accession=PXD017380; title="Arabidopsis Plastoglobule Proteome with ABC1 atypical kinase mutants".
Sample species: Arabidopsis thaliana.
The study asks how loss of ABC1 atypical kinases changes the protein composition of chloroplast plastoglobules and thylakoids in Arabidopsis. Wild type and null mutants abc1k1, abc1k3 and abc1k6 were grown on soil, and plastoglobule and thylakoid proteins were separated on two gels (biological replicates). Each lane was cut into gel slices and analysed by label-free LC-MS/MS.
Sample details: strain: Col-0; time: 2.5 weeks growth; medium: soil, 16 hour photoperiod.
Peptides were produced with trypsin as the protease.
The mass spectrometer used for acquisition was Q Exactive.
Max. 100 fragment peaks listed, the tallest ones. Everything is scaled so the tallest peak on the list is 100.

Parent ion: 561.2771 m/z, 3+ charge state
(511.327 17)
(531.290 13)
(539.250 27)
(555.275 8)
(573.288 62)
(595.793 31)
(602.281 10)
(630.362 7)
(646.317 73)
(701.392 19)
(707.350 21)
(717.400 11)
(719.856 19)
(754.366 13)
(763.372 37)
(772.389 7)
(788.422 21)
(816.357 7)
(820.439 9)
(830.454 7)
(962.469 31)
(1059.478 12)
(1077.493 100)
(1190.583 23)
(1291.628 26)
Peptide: GVSFTIDC[Propionamide]SKPVDDK
Match probability: 90%
Modified residues: propionamide on C8
Calculated mass: 1680.8029 Da
Error: +3.9 ppm
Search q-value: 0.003
Measured neutral mass: 1680.809 Da
What each peak is:
y9	1077.493
y11²⁺	646.317
y5	573.288
y13²⁺	763.372
y10²⁺	595.793
y8	962.469
y9²⁺	539.250
y11	1291.628
y10	1190.583
y7	788.422
y6	701.392
y12²⁺	719.856
y13-H2O²⁺	754.366
y9-H2O	1059.478
b10²⁺	555.275